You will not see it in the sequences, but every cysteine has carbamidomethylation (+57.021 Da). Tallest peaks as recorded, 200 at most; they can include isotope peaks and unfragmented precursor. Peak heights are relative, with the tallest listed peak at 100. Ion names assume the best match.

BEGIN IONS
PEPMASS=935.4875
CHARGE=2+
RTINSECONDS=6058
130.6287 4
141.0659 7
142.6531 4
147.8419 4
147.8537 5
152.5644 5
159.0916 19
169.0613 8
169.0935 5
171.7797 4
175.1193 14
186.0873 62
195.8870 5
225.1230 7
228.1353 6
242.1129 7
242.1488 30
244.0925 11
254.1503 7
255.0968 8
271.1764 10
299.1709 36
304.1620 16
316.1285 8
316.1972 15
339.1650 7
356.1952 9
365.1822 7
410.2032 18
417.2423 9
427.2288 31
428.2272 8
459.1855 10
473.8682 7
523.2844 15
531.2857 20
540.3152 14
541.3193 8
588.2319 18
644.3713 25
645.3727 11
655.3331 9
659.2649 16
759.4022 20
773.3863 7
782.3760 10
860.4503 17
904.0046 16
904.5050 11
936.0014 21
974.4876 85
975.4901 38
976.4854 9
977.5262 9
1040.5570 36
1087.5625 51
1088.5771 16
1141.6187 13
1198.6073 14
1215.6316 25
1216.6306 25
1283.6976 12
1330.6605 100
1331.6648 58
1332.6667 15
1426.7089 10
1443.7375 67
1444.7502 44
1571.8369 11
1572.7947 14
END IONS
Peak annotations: 169.0613 [b2-NH3], 175.1193 [y1], 186.0873 [b2], 228.1353 [int(NL)], 242.1488 [int(LQ)], 244.0925 [int(DQ)], 271.1764 [a3], 299.1709 [b3], 304.1620 [y2], 356.1952 [int(NLQ)], 410.2032 [b4-NH3], 417.2423 [y3], 427.2288 [b4], 523.2844 [b5-NH3], 531.2857 [y4], 540.3152 [b5], 541.3193 [b5 isotope], 644.3713 [y5], 645.3727 [y5 isotope], 655.3331 [b6], 759.4022 [y6], 860.4503 [y7], 974.4876 [y8], 975.4901 [y8 isotope], 976.4854 [y8 2nd isotope], 1087.5625 [y9], 1198.6073 [y10-NH3], 1215.6316 [y10], 1216.6306 [y10 isotope], 1330.6605 [y11], 1331.6648 [y11 isotope], 1332.6667 [y11 2nd isotope], 1426.7089 [y12-NH3], 1443.7375 [y12], 1444.7502 [y12 isotope]
Call: ANLQIDQINTDLNLER (confidence 99%)
Modified residues: none; Molecular formula: C78H132N24O29; Error: +0.7 ppm; Explained intensity: 72%; Bond coverage: 14 of 15; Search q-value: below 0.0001; From protein: Myosin-9 (Myh9, Q8VDD5); Species: Mus musculus; Order not shown by the fragments: A1-N2

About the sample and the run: Taxonomy: Mus musculus. The sample: material: retina; genotype: Pde6b rd10 homozygous; health: retinitis pigmentosa model; time: postnatal day 38; setting: dark rearing to postnatal day 28, then cyclic light rearing for 9 days; sex: female. Proteolysis was carried out with trypsin. The mass spectrometer used was Q Exactive, with HCD as the fragmentation method.